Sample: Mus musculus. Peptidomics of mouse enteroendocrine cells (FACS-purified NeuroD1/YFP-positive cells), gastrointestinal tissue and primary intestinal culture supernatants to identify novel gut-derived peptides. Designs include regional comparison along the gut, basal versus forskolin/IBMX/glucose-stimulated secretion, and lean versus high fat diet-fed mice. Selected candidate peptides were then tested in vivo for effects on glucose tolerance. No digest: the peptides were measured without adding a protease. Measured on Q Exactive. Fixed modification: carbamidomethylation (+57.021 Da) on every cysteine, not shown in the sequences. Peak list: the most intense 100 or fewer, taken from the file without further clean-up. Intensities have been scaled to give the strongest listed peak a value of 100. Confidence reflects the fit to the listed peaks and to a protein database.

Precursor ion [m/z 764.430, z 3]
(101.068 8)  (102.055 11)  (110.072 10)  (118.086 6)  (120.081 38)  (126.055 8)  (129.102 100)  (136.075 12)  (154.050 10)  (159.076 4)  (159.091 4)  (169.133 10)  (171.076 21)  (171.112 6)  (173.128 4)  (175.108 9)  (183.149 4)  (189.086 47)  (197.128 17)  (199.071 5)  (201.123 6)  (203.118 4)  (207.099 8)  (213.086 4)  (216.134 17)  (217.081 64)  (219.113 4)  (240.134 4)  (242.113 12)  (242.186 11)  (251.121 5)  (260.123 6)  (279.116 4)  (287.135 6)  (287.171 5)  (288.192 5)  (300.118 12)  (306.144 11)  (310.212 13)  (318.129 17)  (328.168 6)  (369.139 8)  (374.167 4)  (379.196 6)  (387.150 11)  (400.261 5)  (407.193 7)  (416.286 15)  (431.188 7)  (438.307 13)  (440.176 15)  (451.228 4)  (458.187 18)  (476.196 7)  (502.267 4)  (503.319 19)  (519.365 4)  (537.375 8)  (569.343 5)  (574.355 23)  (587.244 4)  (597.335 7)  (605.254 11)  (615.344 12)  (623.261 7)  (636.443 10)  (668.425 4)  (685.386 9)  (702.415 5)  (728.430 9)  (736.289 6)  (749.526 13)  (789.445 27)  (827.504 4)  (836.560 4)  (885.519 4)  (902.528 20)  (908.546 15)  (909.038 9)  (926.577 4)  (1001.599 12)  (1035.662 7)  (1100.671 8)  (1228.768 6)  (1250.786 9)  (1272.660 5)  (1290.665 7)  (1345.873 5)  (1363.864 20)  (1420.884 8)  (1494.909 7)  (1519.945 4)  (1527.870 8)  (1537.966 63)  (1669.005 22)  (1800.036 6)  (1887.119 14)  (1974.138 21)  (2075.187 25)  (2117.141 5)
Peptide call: SETSAFMPVLKVVLSQASKLGV (confidence 0.99)
PTMs: none | Elemental formula: C103H175N25O31S | Share of listed intensity explained: 66% | Source protein: Protein transport protein Sec31A (Sec31a, Q3UPL0) | Residues: 1209-1230 | Protein's organism: Mus musculus | Neutral mass: 2290.268 Da | Stretches of unproven order: S1-E2, P8-L10
Interpreted peaks: 217.081 = b2, 1537.966 = y15, 189.086 = a2, 120.081 = imm F, 789.445 = y8, 2075.187 = y20, 574.355 = y6, 1669.005 = y16, 1974.138 = y19, 902.528 = y9, 503.319 = y5, 458.187 = b5-H2O, 318.129 = b3, 216.134 = int(SK), 197.128 = int(PV), 908.546 = y17++, 416.286 = y4, 1887.119 = y18, 438.307 = int(PVLK), 310.212 = int(PVL), 1001.599 = y10, 242.113 = int(TSA-H2O), 300.118 = b3-H2O, 242.186 = int(LK), 306.144 = int(SAF), 605.254 = b6-H2O, 387.150 = b4-H2O, 102.055 = imm E, 169.133 = int(PV-CO), 636.443 = int(PVLKVV), 175.108 = y2, 685.386 = y7-NH3, 537.375 = int(PVLKV), 1100.671 = y11, 1290.665 = b12, 407.193 = int(TSAF), 476.196 = b5, 623.261 = b6, 201.123 = int(LS), 287.135 = int(SQA), 171.112 = int(LG), 736.289 = b7-H2O, 118.086 = y1, 1228.768 = y12, 328.168 = int(MPV), 260.123 = int(TSA), 287.171 = int(ASK), 2117.141 = b20, 199.071 = b2-H2O, 702.415 = y7, 251.121 = int(FM-CO), 288.192 = y3, 1272.660 = b12-H2O, 1519.945 = y15-H2O, 173.128 = int(LS-CO), 374.167 = int(SQAS), 219.113 = int(AF), 279.116 = int(FM), 159.076 = int(SA)